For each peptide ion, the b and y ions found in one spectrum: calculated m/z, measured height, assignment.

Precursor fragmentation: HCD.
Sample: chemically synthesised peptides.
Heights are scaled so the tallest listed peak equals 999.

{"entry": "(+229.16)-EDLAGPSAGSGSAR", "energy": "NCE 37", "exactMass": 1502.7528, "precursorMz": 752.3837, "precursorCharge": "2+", "msms": [[175.12, 250, "y1+"], [246.16, 40, "y2+"], [333.19, 20, "y3+"], [359.21, 220, "b1+"], [390.21, 40, "y4+"], [474.24, 999, "b2+"], [477.24, 40, "y5+"], [534.26, 70, "y6+"], [587.32, 330, "b3+"], [605.30, 50, "y7+"], [658.36, 380, "b4+"], [692.33, 30, "y8+"], [715.38, 320, "b5+"], [789.38, 200, "y9+"], [812.44, 20, "b6+"], [846.41, 400, "y10+"], [899.47, 120, "b7+"], [917.44, 320, "y11+"], [970.50, 80, "b8+"], [1027.53, 50, "b9+"], [1030.53, 609, "y12+"], [1114.56, 30, "b10+"], [1145.55, 220, "y13+"], [1171.58, 30, "b11+"], [1258.61, 30, "b12+"]]}

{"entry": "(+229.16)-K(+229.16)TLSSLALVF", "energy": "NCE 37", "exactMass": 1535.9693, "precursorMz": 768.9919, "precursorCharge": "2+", "msms": [[166.09, 10, "y1+"], [265.15, 20, "y2+"], [488.32, 200, "b5++"], [544.86, 430, "b6++"], [580.38, 999, "b7++"], [587.43, 20, "b1+"], [636.92, 240, "b8++"], [686.45, 30, "b9++"], [688.48, 10, "b2+"], [801.56, 10, "b3+"], [888.59, 10, "b4+"], [975.62, 40, "b5+"], [1088.71, 40, "b6+"], [1159.75, 100, "b7+"], [1272.83, 30, "b8+"]]}

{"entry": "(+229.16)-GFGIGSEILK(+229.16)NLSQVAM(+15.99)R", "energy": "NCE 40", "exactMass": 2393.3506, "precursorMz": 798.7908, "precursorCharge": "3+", "msms": [[175.12, 703, "y1+"], [287.19, 407, "b1+"], [393.19, 19, "y3+"], [434.26, 314, "b2+"], [491.28, 629, "b3+"], [604.37, 444, "b4+"], [661.39, 333, "b5+"], [707.35, 55, "y6+"], [730.95, 518, "b10++"], [748.42, 333, "b6+"], [759.46, 37, "y11++"], [787.97, 703, "b11++"], [844.51, 351, "b12++"], [877.46, 999, "b7+"], [888.03, 389, "b13++"], [934.48, 37, "y8+"], [952.06, 647, "b14++"], [952.55, 518, "y15++"], [990.55, 537, "b8+"], [1001.59, 278, "b15++"], [1037.11, 222, "b16++"], [1103.63, 314, "b9+"]]}

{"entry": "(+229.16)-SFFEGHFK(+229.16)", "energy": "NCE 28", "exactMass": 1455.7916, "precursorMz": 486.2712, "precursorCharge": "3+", "msms": [[317.20, 20, "b1+"], [330.71, 310, "y3++"], [359.22, 300, "y4++"], [376.28, 480, "y1+"], [423.74, 40, "y5++"], [464.27, 80, "b2+"], [467.73, 490, "b6++"], [497.27, 20, "y6++"], [523.34, 999, "y2+"], [541.27, 70, "b7++"], [611.34, 160, "b3+"], [660.40, 40, "y3+"], [717.42, 50, "y4+"], [740.38, 260, "b4+"], [797.40, 559, "b5+"], [934.46, 20, "b6+"]]}

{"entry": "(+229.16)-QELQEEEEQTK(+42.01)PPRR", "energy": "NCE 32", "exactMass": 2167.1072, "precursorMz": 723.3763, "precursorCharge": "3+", "msms": [[175.12, 999, "y1+"], [263.17, 939, "y4++"], [348.22, 280, "y5++"], [358.23, 340, "b1+"], [398.74, 120, "y6++"], [428.27, 80, "y3+"], [462.77, 779, "y7++"], [487.27, 639, "b2+"], [525.33, 679, "y4+"], [527.29, 799, "y8++"], [591.81, 809, "y9++"], [600.36, 719, "b3+"], [656.34, 659, "y10++"], [695.43, 160, "y5+"], [720.86, 110, "y11++"], [728.41, 739, "b4+"], [784.89, 80, "y12++"], [796.48, 160, "y6+"], [841.43, 320, "y13++"], [857.46, 669, "b5+"], [905.95, 260, "y14++"], [924.54, 100, "y7+"], [986.50, 539, "b6+"], [997.51, 689, "b14++"], [1115.54, 450, "b7+"], [1244.58, 290, "b8+"], [1372.64, 100, "b9+"], [1473.69, 70, "b10+"]]}

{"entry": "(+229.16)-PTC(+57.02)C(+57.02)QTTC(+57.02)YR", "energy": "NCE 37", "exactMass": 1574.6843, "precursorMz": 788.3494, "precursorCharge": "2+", "msms": [[175.12, 932, "y1+"], [428.27, 391, "b2+"], [588.30, 364, "b3+"], [599.26, 526, "y4+"], [748.33, 405, "b4+"], [876.39, 959, "b5+"], [977.44, 797, "b6+"], [988.40, 594, "y7+"], [1078.49, 621, "b7+"], [1148.43, 918, "y8+"], [1238.52, 594, "b8+"], [1249.48, 999, "y9+"], [1401.58, 864, "b9+"]]}

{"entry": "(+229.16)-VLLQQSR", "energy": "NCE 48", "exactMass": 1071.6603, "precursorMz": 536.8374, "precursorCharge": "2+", "msms": [[175.12, 480, "y1+"], [262.15, 120, "y2+"], [329.24, 749, "b1+"], [390.21, 70, "y3+"], [442.32, 999, "b2+"], [518.27, 70, "y4+"], [555.41, 529, "b3+"], [631.35, 110, "y5+"], [683.47, 160, "b4+"], [744.44, 180, "y6+"]]}

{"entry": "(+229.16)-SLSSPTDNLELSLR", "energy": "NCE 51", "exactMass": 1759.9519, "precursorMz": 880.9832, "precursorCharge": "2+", "msms": [[175.12, 739, "y1+"], [288.20, 130, "y2+"], [317.20, 999, "b1+"], [375.24, 80, "y3+"], [430.29, 400, "b2+"], [488.32, 170, "y4+"], [517.32, 430, "b3+"], [604.35, 430, "b4+"], [617.36, 20, "y5+"], [730.45, 20, "y6+"], [802.45, 30, "b6+"], [844.49, 60, "y7+"], [917.48, 150, "b7+"], [1031.52, 50, "b8+"]]}

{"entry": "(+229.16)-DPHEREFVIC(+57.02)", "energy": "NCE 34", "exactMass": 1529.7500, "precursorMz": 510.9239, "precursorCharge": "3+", "msms": [[179.05, 959, "y1+"], [292.13, 100, "y2+"], [345.20, 869, "b1+"], [432.73, 60, "b5++"], [442.25, 20, "b2+"], [497.25, 200, "b6++"], [570.79, 869, "b7++"], [579.31, 10, "b3+"], [620.32, 999, "b8++"], [676.86, 180, "b9++"], [708.35, 20, "b4+"], [952.46, 20, "y7+"], [1140.56, 20, "b7+"], [1239.63, 20, "b8+"]]}

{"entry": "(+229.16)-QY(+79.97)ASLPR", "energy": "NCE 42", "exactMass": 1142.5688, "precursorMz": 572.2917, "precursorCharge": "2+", "msms": [[175.12, 639, "y1+"], [272.17, 999, "y2+"], [358.23, 360, "b1+"], [385.26, 140, "y3+"], [472.29, 90, "y4+"], [543.32, 110, "y5+"], [601.26, 230, "b2+"], [672.30, 230, "b3+"], [759.33, 420, "b4+"], [786.35, 100, "y6+"], [872.41, 150, "b5+"]]}

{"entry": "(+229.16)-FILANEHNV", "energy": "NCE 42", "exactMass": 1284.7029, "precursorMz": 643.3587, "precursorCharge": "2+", "msms": [[118.09, 10, "y1+"], [232.13, 90, "y2+"], [369.19, 160, "y3+"], [377.24, 879, "b1+"], [490.32, 999, "b2+"], [527.80, 90, "b7++"], [584.82, 20, "b8++"], [603.41, 839, "b3+"], [674.44, 679, "b4+"], [788.49, 619, "b5+"], [917.53, 380, "b6+"]]}

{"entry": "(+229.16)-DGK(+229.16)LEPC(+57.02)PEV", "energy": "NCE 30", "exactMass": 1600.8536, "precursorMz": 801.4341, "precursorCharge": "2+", "msms": [[247.13, 50, "y2+"], [344.18, 779, "y3+"], [345.20, 320, "b1+"], [402.22, 20, "b2+"], [501.31, 969, "b5++"], [504.21, 80, "y4+"], [549.83, 230, "b6++"], [601.27, 200, "y5+"], [629.34, 60, "y9++"], [629.85, 999, "b7++"], [678.37, 60, "b8++"], [742.89, 659, "b9++"], [759.48, 90, "b3+"], [872.56, 100, "b4+"], [1001.60, 370, "b5+"], [1098.66, 10, "b6+"], [1257.67, 80, "y9+"], [1258.69, 130, "b7+"]]}